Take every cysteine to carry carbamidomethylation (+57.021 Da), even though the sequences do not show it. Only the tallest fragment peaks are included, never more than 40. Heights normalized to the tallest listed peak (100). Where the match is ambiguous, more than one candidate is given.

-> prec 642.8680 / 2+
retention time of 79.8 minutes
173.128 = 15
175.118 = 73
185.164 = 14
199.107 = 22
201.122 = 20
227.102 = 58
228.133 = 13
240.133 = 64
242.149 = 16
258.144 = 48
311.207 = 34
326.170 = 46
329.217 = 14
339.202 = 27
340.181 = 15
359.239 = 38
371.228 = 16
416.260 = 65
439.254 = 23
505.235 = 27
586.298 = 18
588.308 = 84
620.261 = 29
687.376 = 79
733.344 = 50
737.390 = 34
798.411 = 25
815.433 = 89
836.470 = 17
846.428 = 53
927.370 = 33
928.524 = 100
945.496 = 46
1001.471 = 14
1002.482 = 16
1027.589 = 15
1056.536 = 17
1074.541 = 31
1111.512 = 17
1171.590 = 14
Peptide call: VGTVLQVGDGIAR (0.99)
Mods: none
Formula: C55H97N17O18
Backbone bonds with an ion: 8 of 12
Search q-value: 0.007
Measured neutral mass: 1283.721 Da
Specificity: one end was not made by the enzyme
Residues whose order the peaks leave open: V1-T3, G8-D9, I11-A12
Ion assignments:
928.524,y9+
815.433,y8+
588.308,y6+
687.376,y7+
175.118,y1+
416.260,y4+
240.133,b3-H2O+
258.144,b3+
359.239,y3+
339.202,b4-H2O+
798.411,y8-NH3+
201.122,TV internal
242.149,LQ internal
371.228,GTVL internal
173.128,TV-CO internal
1027.589,y10+
228.133,QV internal

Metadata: The proteins had been digested by trypsin. Analysis was carried out on Q Exactive.